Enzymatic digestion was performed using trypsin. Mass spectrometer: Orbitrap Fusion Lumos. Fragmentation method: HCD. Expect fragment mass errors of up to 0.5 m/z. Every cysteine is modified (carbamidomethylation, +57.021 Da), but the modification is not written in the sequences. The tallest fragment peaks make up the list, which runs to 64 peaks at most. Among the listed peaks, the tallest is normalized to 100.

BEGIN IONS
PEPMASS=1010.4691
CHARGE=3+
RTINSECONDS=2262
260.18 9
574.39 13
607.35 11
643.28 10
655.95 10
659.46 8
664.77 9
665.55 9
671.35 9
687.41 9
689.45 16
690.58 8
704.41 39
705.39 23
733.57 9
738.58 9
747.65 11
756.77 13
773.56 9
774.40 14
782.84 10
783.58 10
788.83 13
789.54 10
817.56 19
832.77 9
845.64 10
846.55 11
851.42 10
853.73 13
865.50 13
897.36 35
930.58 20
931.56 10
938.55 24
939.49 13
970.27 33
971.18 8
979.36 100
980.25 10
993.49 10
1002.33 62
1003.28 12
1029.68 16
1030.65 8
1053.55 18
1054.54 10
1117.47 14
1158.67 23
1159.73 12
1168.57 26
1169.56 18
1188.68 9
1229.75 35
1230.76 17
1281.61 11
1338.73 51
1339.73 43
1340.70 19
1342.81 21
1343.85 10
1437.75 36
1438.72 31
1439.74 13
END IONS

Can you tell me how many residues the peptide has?
27 residues long.

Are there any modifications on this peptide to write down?
No, there is none to report.

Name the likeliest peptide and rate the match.
  KTEDNANNDDKTFVVGLDDSFPPMGFR - near certain, 99%

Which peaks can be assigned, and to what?
607.35 y5+, 659.46 b6+, 687.41 y6-NH3+, 704.41 y6+, 705.39 y6+ 13C, 738.58 b13-H2O++, 747.65 b13++, 846.55 b15++, 851.42 y7+, 938.55 y8+, 939.49 y8+ 13C, 1002.33 b9+, 1003.28 b9+ 13C, 1053.55 y9+, 1054.54 y9+ 13C, 1117.47 b10+, 1168.57 y10+, 1169.56 y10+ 13C, 1281.61 y11+, 1338.73 y12+, 1339.73 y12+ 13C, 1437.75 y13+, 1438.72 y13+ 13C

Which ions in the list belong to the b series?
b6, b9, b10, b13 and b15.

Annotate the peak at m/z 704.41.
At m/z 704.41: y6+, corresponding to the last 6 residues (PPMGFR), charge 1+.

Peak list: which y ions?
y5, y6, y7, y8, y9, y10, y11, y12 and y13.

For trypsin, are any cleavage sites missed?
2, on the C-terminal side of K1 and K11.